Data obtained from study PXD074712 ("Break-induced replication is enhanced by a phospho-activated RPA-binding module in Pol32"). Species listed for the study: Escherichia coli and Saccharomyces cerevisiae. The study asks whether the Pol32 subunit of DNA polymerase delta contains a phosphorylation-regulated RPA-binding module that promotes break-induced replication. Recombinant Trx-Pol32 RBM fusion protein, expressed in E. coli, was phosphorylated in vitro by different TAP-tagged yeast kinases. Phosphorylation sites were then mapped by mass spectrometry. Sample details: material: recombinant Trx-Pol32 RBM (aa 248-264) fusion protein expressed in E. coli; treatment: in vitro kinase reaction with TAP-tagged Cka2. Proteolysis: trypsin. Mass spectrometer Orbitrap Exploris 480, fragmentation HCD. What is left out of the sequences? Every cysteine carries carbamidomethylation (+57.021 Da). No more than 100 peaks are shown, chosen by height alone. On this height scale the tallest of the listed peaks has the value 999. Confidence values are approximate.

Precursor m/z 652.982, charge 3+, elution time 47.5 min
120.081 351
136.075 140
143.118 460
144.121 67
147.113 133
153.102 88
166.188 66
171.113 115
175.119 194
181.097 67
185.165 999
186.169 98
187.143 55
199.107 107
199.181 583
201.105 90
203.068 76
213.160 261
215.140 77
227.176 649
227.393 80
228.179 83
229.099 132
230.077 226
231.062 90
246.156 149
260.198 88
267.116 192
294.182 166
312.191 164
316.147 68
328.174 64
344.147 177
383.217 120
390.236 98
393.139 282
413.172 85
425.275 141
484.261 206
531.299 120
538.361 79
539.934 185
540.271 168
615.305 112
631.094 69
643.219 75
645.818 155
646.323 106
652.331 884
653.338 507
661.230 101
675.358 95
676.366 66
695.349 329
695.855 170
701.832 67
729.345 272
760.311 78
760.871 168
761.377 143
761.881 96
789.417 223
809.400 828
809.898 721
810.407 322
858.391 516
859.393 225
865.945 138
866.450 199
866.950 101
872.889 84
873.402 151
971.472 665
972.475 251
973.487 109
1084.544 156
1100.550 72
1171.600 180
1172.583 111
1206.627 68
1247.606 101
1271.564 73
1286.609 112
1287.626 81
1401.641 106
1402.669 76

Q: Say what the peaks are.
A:
* 185.165 = a2
* 971.472 = y8
* 858.391 = y7
* 729.345 = y6
* 213.160 = b2
* 972.475 = y8 13C
* 859.393 = y7 13C
* 484.261 = y4
* 175.119 = y1
* 1171.600 = y10
* 344.147 = int. DDL
* 1084.544 = y9
* 246.156 = y2
* 383.217 = y3
* 1286.609 = y11
* 615.305 = y5
* 973.487 = y8 13C2
* 1401.641 = y12
* 186.169 = a2 13C
* 872.889 = y15^2

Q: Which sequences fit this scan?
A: IVDDLDDSILENMTHAR
Conf.: 99%
Close rivals: none

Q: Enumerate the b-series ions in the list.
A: b2.

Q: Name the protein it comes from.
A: Casein kinase II subunit beta' (CKB2, P38930, Saccharomyces cerevisiae), residues 82 to 98.

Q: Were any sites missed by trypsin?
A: No missed cleavages.

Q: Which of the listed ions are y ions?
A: y1, y2, y3, y4, y5, y6, y7, y8, y9, y10, y11, y12 and y15.